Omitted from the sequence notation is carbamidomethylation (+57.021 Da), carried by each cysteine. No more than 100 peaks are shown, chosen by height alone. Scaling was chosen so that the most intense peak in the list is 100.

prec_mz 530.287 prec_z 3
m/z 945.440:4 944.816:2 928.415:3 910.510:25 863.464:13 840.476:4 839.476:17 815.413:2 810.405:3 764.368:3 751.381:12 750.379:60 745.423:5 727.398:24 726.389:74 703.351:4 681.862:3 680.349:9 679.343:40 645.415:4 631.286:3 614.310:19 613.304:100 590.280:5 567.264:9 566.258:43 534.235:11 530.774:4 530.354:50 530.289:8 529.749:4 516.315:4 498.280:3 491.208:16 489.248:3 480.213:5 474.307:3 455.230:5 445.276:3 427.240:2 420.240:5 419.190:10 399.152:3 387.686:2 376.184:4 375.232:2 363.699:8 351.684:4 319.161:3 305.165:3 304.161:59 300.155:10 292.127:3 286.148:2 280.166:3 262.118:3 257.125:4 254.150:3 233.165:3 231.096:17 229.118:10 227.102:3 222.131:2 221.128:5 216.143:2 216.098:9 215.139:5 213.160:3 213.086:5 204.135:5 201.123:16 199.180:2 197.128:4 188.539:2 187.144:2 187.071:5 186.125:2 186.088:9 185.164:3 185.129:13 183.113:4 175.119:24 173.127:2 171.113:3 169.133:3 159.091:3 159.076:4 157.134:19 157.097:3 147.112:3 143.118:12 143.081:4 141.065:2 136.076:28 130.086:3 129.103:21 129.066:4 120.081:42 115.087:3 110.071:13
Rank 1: RAQAADILALFDER
Estimated confidence: confident, 99%
Mods: none
Chemical formula: C69H113N21O22
Calculated mass: 1587.8369 Da
Bonds covered: 10 of 13
Protein match: Flagellar motor switch protein FliG (fliG, P0ABZ3)
Residues: 139-152
Neutral mass: 1587.839 Da
Identified fragments: internal AA-CO = 115.087, immonium F = 120.081, internal AA = 143.081, internal LA-CO = 157.134, internal AD-CO = 159.076, y1 = 175.119, internal LA = 185.129, internal AD = 187.071, internal DI-CO = 201.123, internal DI = 229.118, y2-H2O = 286.148, internal ADI = 300.155, y2 = 304.161, y2 13C = 305.165, b7^2 = 363.699, internal LFD = 376.184, y3 = 419.190, b8^2 = 420.240, b4 = 427.240, b5 = 498.280, p^3 = 530.289, y4 = 566.258, y4 13C = 567.264, b6 = 613.304, b6 13C = 614.310, y5 = 679.343, y5 13C = 680.349, b7 = 726.389, b7 13C = 727.398, y6 = 750.379, y6 13C = 751.381, b8 = 839.476, b8 13C = 840.476, y7 = 863.464, b9 = 910.510

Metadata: The sample originates from Escherichia coli. Peptides were generated by digestion with trypsin. Mass spectrometer: Q Exactive Plus. Fragmentation method: HCD.